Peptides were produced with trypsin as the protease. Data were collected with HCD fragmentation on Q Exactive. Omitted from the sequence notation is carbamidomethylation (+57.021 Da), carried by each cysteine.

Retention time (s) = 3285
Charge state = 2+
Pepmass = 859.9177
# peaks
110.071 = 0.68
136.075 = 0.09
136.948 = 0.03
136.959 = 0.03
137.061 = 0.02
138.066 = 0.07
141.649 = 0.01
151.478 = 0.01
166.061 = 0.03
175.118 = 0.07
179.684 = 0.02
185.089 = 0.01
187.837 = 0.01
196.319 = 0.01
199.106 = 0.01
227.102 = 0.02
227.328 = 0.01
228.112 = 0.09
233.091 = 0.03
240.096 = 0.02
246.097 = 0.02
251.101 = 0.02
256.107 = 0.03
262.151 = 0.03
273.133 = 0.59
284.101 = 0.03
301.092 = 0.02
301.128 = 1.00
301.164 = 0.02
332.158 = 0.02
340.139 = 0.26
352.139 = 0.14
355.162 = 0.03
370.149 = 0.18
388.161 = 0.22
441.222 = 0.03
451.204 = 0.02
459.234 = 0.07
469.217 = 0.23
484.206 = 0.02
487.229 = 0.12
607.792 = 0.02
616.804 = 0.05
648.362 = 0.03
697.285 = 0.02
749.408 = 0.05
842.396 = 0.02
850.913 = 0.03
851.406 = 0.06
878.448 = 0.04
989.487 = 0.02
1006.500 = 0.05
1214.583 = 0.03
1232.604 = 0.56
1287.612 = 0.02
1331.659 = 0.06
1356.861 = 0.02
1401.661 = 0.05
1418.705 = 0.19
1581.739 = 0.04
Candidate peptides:
1) HYSVPEQETSSLVSR, 99%
Modified residues: none
Mass error: -3.7 ppm
Share of listed intensity explained: 81%
Bond coverage: 10 of 14
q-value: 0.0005
Ions assigned:
* 110.071 = imm. H
* 136.075 = imm. Y
* 175.118 = y1
* 199.106 = PE-CO internal
* 227.102 = PE internal
* 233.091 = YS-H2O internal
* 251.101 = YS internal
* 262.151 = y2
* 273.133 = a2
* 301.128 = b2
* 370.149 = b3-H2O
* 388.161 = b3
* 459.234 = a4
* 469.217 = b4-H2O
* 487.229 = b4
* 607.792 = y11-H2O(2+)
* 616.804 = y11(2+)
* 648.362 = y6
* 749.408 = y7
* 850.913 = precursor-H2O(2+)
* 851.406 = precursor-NH3(2+)
* 878.448 = y8
* 989.487 = y9-NH3
* 1006.500 = y9
* 1214.583 = y11-H2O
* 1232.604 = y11
* 1331.659 = y12
* 1401.661 = y13-NH3
* 1418.705 = y13
* 1581.739 = y14